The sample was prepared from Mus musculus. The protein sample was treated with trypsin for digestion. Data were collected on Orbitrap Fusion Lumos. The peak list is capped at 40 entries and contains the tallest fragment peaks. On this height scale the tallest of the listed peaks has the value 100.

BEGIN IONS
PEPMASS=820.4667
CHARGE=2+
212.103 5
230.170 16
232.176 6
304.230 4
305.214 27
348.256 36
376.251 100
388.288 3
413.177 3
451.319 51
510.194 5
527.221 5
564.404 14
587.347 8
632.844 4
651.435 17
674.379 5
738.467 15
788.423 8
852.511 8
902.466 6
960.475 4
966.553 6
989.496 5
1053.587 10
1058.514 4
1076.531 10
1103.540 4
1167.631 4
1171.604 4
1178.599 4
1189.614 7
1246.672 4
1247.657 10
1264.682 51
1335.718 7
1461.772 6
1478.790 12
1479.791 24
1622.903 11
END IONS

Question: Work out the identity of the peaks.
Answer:
* 212.103 = internal-PN
* 305.214 = whole tag
* 348.256 = a1
* 376.251 = b1
* 413.177 = internal-PNSN
* 451.319 = y1
* 527.221 = internal-PNSNN
* 564.404 = y2
* 587.347 = b3
* 632.844 = y9++
* 651.435 = y3
* 674.379 = b4
* 738.467 = y4
* 788.423 = b5
* 852.511 = y5
* 902.466 = b6
* 966.553 = y6
* 989.496 = b7
* 1053.587 = y7
* 1058.514 = b8-H2O
* 1076.531 = b8
* 1167.631 = y8
* 1171.604 = b9-H2O
* 1189.614 = b9
* 1246.672 = y9-H2O
* 1247.657 = y9-NH3
* 1264.682 = y9

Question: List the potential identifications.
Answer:
1. [+304.2071]-APNSNNSSIK[+304.2071] (confidence 0.99)

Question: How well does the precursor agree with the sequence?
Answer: By calculation the m/z is 820.4666, which means an error of +0.1 ppm.

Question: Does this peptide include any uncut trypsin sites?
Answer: Missed sites: 0.

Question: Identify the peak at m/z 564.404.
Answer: At m/z 564.404 the ion is y2, which denotes the last 2 residues (IK), charge 1+.